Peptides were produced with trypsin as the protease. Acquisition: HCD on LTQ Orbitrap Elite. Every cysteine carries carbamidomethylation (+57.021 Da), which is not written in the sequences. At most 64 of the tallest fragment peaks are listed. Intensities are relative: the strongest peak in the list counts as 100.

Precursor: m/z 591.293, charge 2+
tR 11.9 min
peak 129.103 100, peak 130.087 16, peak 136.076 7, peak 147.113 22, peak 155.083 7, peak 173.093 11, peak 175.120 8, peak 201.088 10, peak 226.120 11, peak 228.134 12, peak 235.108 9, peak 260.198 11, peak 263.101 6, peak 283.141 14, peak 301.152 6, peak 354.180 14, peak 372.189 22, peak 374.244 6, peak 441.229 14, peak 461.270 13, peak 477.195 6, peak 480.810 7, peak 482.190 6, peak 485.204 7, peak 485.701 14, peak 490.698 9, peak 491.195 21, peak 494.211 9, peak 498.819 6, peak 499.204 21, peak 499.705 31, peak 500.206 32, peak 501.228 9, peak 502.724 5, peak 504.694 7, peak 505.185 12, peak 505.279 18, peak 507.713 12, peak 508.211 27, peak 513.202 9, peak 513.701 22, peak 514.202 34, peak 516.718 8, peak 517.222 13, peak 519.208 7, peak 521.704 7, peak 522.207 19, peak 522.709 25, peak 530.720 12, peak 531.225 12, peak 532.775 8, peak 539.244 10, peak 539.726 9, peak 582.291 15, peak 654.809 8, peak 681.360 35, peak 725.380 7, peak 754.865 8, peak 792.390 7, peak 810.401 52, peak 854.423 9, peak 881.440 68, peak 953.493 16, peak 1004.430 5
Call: GDKAEGYSGGLK (99%)
Formula: C50H80N14O19
Calculated monoisotopic mass: 1180.5724 Da
Matched intensity: 44%
Bond coverage: 7 of 11
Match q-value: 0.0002
Observed mass: 1180.571 Da
Stretches of unproven order: G1-K3, G6-Y7
Ions assigned:
147.113 → y1
260.198 → y2
374.244 → y4
461.270 → y5
681.360 → y7
810.401 → y8
881.440 → y9
441.229 → y9++
301.152 → b3
372.189 → b4
501.228 → b5
129.103 → y1-H2O
130.087 → y1-NH3
792.390 → y8-H2O
283.141 → b3-H2O
354.180 → b4-H2O
582.291 → precursor-H2O++
228.134 → internal GGL
136.076 → immonium Y